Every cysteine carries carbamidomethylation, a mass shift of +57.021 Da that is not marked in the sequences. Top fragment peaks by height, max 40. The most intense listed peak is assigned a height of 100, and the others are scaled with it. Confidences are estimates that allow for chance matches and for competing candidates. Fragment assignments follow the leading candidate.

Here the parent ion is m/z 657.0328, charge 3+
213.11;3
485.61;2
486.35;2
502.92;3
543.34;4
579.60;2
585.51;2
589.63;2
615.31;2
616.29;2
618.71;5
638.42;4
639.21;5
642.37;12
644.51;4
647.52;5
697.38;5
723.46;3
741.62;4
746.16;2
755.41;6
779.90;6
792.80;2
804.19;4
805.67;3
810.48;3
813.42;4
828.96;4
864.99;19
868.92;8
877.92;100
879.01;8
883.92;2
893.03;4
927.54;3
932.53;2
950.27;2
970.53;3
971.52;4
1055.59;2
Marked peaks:
y9^2+	502.92
y13^2+	723.46
y14^2+	779.90
y16^2+	864.99
b11^2+	589.63
a2	213.11
First choice: (+26)-TIGILTKPDLVDKGTEDK
Chance of being right: 0.35

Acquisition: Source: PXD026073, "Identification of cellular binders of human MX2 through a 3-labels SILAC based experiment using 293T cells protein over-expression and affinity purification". The sample analysed here came from Homo sapiens. The sample: strain: 293T; material: cell lysate; extract: streptavidin affinity purification. The proteins were cleaved with trypsin. Tandem mass spectra were obtained on LTQ Orbitrap Velos. Fragment masses are of low resolution, good to about 0.5 m/z.